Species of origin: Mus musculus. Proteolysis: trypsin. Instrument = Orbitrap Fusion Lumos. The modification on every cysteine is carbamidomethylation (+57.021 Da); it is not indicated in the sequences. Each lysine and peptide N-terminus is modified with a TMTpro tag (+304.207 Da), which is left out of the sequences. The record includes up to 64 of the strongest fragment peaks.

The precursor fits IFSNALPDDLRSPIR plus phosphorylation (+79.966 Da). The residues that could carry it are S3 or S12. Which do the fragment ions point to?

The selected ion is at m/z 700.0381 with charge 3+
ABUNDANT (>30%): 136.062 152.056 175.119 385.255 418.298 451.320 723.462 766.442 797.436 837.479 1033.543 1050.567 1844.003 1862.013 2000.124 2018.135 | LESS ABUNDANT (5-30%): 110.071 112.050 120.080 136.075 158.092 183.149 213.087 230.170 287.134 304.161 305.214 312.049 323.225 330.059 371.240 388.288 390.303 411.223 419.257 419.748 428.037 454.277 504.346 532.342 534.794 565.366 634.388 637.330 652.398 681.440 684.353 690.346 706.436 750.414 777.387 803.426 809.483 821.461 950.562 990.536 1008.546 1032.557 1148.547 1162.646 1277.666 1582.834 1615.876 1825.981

S12 accounts for b(3)+ at 652.398, b(4)+ at 766.442 and b(5)+ at 837.479, which S3 cannot do. The site is S12, and the peptide is written IFSNALPDDLRS(+79.97)PIR.

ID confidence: confident, 99%
What each peak is:
Imm-F 120.080
y(1)-NH3+ 158.092
y(1)+ 175.119
int(PD) 213.087
tag ion 305.214
y(3)+ 385.255
a(1)+ 390.303
y(6)++ 411.223
b(1)+ 418.298
y(7)-H3PO4++ 419.748
y(4)-H3PO4+ 454.277
b(2)+ 565.366
b(3)-H2O+ 634.388
b(3)+ 652.398
y(5)-H2O+ 690.346
y(6)-H3PO4+ 723.462
b(4)+ 766.442
y(6)-H2O+ 803.426
a(5)+ 809.483
b(5)+ 837.479
b(6)+ 950.562
y(9)-H3PO4+ 1050.567
y(9)+ 1148.547
b(8)+ 1162.646
b(9)+ 1277.666
y(14)-H3PO4+ 1582.834
b(12)-H3PO4+ 1615.876